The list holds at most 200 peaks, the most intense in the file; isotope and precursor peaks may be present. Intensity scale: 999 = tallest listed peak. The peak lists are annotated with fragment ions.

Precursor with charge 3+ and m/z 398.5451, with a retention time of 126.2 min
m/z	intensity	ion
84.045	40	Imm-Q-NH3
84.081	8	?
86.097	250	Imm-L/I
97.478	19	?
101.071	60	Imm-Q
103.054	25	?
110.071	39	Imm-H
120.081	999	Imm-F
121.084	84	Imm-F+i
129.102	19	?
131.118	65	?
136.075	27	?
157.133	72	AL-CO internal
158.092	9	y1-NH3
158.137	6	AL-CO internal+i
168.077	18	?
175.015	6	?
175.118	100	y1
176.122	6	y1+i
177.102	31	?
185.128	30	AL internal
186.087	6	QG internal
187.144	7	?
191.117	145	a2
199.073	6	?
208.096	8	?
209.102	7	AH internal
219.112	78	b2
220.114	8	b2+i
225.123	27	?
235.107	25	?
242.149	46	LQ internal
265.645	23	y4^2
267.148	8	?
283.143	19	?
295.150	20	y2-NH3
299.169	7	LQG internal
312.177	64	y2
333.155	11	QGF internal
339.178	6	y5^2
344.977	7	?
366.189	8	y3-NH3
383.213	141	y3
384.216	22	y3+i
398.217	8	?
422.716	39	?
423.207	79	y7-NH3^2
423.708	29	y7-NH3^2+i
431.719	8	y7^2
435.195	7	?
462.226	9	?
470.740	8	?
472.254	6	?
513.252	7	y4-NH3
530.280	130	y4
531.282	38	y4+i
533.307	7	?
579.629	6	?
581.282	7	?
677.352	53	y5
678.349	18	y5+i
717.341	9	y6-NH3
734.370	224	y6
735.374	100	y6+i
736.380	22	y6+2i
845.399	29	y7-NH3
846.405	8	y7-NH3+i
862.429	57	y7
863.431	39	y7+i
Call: FALQGFFAHR
Chance of being right: 0.99
Other contenders: none close
Calculated monoisotopic mass: 1192.6142 Da | Backbone bonds with an ion: 8 of 9 | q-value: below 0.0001 | Protein match: E4 ubiquitin-protein ligase UFD2 (UFD2, P54860) | Residues: 454-463 | Organism: Saccharomyces cerevisiae | Stretches of unproven order: F1-A2

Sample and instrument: Organism: Saccharomyces cerevisiae. The sample: material: whole cell lysate, affinity pulldown eluate; medium: YPD; time: mid-exponential phase. The protein sample was treated with trypsin for digestion. Acquired on Q Exactive.